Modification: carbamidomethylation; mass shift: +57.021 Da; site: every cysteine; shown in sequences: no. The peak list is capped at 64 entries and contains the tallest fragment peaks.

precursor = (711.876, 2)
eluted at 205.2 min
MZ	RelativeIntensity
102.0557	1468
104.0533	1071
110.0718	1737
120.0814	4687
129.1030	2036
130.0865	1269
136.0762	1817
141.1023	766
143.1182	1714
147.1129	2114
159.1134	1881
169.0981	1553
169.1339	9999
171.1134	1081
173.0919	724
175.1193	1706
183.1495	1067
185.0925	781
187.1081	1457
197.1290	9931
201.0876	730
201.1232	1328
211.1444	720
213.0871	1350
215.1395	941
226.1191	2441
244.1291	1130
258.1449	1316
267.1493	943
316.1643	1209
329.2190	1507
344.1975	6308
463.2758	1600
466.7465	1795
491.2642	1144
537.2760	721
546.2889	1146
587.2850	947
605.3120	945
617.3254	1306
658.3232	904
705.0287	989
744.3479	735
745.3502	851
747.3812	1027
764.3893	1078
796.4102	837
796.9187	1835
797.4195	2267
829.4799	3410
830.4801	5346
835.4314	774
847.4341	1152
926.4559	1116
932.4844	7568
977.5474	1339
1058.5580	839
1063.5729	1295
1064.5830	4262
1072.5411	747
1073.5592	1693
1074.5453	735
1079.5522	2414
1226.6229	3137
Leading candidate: PVFFPAFAAEAQK, 0.99
Mods: none; Chemical formula: C70H99N15O17; Matched intensity: 52%; Cleavages seen: 8 of 12; Measured neutral mass: 1421.737 Da
Ion assignments: [(169.1339, "a2+"), (197.1290, "b2+"), (932.4844, "y9+"), (344.1975, "b3+"), (120.0814, "immonium F"), (1226.6229, "y11+"), (1079.5522, "y10+"), (147.1129, "y1+"), (129.1030, "y1-H2O+"), (466.7465, "y9++"), (169.0981, "internal PA"), (102.0557, "immonium E"), (258.1449, "y2-NH3+"), (617.3254, "y6+"), (130.0865, "y1-NH3+"), (316.1643, "internal FPA"), (546.2889, "y5+"), (491.2642, "b4+"), (764.3893, "y7+"), (587.2850, "internal PAFAAE"), (835.4314, "y8+"), (141.1023, "internal PA-CO"), (201.0876, "internal AE"), (173.0919, "internal AE-CO")]

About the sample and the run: organism=Homo sapiens. Sample details: material: cell line; strain: IGROV1CP. These are HCD spectra.